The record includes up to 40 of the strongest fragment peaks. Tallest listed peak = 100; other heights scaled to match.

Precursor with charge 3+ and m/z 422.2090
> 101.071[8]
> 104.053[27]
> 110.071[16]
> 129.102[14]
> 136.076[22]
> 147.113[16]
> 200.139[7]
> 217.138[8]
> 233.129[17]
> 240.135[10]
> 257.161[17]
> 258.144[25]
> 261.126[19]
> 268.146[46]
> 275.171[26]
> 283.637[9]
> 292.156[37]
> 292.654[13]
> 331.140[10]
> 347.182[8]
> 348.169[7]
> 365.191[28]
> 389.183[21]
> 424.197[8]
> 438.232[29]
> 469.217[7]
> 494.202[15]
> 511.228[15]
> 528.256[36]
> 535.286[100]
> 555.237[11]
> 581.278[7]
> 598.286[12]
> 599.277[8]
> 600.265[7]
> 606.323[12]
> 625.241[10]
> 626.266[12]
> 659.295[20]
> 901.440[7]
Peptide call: NIHYMAPYQK
How sure: 99%
Elemental formula: C58H85N15O15S; Precursor error: -1.5 ppm; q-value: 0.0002; Taxon: Eubacterium maltosivorans; Measured neutral mass: 1263.605 Da; Order not fixed by the main ion series: N1-H3
Assigned peaks:
535.29 → y4
268.15 → y4++
528.26 → b4
438.23 → y3
365.19 → b3
104.05 → M immonium
275.17 → y2
258.14 → y2-NH3
136.08 → Y immonium
389.18 → int(PYQ)
659.30 → b5
257.16 → y2-H2O
110.07 → H immonium
147.11 → y1
511.23 → b4-NH3
129.10 → y1-H2O
606.32 → y5
101.07 → Q immonium
347.18 → b3-H2O
200.14 → a2
348.17 → b3-NH3

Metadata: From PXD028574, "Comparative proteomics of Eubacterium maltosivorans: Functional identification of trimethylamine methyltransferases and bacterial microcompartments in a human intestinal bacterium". This sample is of Eubacterium maltosivorans origin. Conditions of this sample: material: cells; medium: basal medium with 2.5 g/L peptone and 2.5 g/L yeast extract; time: late exponential phase. Enzyme: trypsin. MS2 spectra: HCD, acquired on Orbitrap Exploris 480.